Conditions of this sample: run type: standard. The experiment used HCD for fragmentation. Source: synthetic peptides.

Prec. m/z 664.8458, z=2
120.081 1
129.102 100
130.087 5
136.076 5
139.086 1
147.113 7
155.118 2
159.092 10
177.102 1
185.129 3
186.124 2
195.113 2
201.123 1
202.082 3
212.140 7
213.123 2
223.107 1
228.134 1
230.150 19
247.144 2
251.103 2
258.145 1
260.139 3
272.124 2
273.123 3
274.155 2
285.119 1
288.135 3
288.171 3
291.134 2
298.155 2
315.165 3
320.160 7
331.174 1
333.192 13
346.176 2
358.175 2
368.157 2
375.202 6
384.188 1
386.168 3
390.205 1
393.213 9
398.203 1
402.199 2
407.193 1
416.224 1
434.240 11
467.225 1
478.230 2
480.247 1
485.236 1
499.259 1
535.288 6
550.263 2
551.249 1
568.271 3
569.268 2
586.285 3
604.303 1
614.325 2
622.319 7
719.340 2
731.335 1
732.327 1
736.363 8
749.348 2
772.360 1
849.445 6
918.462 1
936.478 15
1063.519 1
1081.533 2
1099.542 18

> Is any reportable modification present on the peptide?
Negative.

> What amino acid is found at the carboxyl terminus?
Lysine, symbol K.

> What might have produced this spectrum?
TKYSLNSTTWK
Chance of being right: 99%
Competing matches: n/a

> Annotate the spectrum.
147.113 -> y1 | 333.192 -> y2 | 434.240 -> y3 | 535.288 -> y4 | 622.319 -> y5 | 736.363 -> y6 | 849.445 -> y7 | 936.478 -> y8 | 1099.542 -> y9 | 614.325 -> y10²⁺ | 230.150 -> b2 | 393.213 -> b3 | 480.247 -> b4 | 129.102 -> y1-H2O | 130.087 -> y1-NH3 | 604.303 -> y5-H2O | 719.340 -> y6-NH3 | 918.462 -> y8-H2O | 1081.533 -> y9-H2O | 212.140 -> b2-H2O | 213.123 -> b2-NH3 | 375.202 -> b3-H2O | 201.123 -> int. SL | 202.082 -> int. NS | 223.107 -> int. YS-CO | 228.134 -> int. LN | 251.103 -> int. YS | 260.139 -> int. TW-CO | 288.135 -> int. TW | 315.165 -> int. SLN | 402.199 -> int. SLNS | 478.230 -> int. YSLN | 136.076 -> Y immonium | 159.092 -> W immonium